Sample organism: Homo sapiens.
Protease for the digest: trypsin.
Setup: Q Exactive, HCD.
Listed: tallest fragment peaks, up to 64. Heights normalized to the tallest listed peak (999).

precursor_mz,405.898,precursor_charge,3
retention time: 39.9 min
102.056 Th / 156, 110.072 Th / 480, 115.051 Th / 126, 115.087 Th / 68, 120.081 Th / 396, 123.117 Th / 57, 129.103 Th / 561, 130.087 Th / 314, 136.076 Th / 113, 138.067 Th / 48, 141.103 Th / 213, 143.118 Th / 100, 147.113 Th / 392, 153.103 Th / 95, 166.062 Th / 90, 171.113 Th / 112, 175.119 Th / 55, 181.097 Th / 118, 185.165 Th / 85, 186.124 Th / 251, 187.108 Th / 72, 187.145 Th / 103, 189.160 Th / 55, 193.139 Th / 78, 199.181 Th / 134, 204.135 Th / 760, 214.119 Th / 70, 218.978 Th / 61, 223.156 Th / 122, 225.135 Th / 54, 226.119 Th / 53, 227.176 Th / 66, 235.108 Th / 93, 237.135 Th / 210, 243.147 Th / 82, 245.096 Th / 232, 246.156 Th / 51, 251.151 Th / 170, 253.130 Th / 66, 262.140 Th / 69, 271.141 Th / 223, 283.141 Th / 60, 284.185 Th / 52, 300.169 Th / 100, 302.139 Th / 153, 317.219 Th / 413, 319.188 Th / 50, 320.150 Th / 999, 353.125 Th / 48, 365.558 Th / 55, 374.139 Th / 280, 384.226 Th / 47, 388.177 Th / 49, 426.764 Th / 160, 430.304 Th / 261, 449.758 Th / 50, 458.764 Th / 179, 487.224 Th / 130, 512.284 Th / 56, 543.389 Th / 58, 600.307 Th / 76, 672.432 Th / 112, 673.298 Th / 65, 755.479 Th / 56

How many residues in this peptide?
10 amino acid residues.

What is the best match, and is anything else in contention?
GK[GG]PM[Oxidation]ELIIGK [99%]

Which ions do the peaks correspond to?
m/z 147.113: y1
m/z 204.135: y2
m/z 317.219: y3
m/z 430.304: y4
m/z 543.389: y5
m/z 672.432: y6
m/z 458.764: y8(2+)
m/z 300.169: b2
m/z 673.298: b5
m/z 129.103: y1-H2O
m/z 130.087: y1-NH3
m/z 186.124: y2-H2O
m/z 187.108: y2-NH3
m/z 426.764: y8-CH4SO(2+)
m/z 449.758: y8-H2O(2+)
m/z 283.141: b2-NH3
m/z 374.139: int. PM[Oxidation]E
m/z 487.224: int. PM[Oxidation]EL
m/z 600.307: int. PM[Oxidation]ELI
m/z 102.056: immonium E